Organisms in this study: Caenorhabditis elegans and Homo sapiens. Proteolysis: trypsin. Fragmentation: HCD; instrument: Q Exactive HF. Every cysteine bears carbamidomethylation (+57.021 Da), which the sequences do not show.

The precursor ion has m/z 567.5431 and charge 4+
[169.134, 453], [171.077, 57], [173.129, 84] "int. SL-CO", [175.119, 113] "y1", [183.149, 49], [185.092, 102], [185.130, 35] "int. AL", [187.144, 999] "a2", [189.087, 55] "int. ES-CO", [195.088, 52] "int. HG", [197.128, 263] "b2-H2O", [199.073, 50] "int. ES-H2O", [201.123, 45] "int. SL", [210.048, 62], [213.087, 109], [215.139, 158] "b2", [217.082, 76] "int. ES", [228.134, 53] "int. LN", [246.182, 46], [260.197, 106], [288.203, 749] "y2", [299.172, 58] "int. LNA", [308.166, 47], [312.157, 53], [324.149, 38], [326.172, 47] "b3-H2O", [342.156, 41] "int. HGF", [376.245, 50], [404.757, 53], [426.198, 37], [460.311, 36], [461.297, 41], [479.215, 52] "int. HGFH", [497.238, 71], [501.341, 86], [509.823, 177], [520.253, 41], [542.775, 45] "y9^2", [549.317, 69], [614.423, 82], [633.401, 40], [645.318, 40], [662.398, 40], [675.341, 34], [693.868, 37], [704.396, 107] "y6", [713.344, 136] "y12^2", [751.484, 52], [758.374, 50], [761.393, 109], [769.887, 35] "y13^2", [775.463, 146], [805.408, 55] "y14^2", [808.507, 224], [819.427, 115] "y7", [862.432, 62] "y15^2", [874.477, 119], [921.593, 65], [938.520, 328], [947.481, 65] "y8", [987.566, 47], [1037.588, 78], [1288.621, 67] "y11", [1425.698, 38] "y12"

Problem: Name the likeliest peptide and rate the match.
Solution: TIESLNALHGFHQDTTVDLR
Chance of being right: 0.99
Alternative assignments: -